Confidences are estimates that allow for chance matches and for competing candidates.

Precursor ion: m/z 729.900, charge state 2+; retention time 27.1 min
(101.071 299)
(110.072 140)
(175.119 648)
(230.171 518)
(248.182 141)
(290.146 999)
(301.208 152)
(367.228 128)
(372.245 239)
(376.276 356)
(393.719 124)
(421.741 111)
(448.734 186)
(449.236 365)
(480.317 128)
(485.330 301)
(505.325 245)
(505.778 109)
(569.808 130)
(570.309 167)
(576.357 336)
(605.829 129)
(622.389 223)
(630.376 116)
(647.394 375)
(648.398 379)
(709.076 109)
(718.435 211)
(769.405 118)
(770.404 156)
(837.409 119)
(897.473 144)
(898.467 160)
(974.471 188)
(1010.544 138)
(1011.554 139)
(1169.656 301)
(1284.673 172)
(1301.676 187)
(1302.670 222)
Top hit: [TMT6plex]-AAIHYGVIDDR - almost certain, 99%
Theoretical neutral mass: 1457.7830 Da
Bonds covered: 7 of 10
Protein: Cysteine-rich secretory protein LCCL domain containing 2 (Crispld2, A0A0G2JUW3)
Protein positions: 411-421
Organism: Rattus norvegicus
Neutral mass: 1457.785 Da
Fragment annotation:
  290.146 y2
  175.119 y1
  230.171 whole tag
  485.330 b3
  1169.656 b9
  372.245 b2
  622.389 b4
  974.471 y8
  1284.673 b10
  301.208 b1
  110.072 imm(H)
  837.409 y7
  421.741 b6++

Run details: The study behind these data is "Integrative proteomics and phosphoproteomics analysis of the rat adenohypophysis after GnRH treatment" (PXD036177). Source organism: Rattus norvegicus. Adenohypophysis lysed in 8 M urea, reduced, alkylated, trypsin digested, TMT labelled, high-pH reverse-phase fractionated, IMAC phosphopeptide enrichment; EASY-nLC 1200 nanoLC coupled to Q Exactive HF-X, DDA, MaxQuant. The digesting enzyme was trypsin. Fragmentation by HCD.